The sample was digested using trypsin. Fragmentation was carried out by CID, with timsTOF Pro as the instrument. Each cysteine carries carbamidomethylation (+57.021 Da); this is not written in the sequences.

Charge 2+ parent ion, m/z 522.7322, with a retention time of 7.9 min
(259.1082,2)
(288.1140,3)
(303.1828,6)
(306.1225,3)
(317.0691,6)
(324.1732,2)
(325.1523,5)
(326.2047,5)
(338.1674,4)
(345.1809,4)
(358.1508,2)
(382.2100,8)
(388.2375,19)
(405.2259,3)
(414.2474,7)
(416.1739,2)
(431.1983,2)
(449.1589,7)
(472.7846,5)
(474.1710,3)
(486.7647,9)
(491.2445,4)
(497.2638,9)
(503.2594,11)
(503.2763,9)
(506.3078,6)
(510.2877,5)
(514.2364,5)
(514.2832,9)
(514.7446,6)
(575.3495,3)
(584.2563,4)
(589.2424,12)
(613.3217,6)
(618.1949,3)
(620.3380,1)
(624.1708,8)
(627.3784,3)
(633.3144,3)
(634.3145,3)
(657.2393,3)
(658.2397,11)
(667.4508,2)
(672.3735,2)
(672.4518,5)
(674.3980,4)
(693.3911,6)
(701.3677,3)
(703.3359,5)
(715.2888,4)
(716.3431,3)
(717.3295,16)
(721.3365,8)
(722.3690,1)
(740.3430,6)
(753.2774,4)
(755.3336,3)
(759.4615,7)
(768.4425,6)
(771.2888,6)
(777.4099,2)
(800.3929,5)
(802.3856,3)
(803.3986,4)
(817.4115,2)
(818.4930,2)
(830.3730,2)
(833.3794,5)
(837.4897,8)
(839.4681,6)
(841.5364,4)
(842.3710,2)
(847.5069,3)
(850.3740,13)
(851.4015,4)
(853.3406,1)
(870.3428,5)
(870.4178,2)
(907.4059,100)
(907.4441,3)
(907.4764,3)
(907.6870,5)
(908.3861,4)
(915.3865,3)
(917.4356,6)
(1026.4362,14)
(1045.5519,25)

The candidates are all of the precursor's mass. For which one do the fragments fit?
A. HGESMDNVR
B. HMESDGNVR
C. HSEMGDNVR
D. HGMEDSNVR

Choice A (HGESMDNVR). The number of matched b and y ions is 7 for A, 4 for B, 5 for C and 5 for D.

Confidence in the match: very high, 99%
Peak labels: y8+ 907.4059, y3+ 388.2375, y7+ 850.3740, y4+ 503.2594, y6+ 721.3365, b7+ 771.2888, b8+ 870.3428, y6-H2O+ 703.3359, b7-H2O+ 753.2774, b3-H2O+ 306.1225, b6+ 657.2393, y5+ 634.3145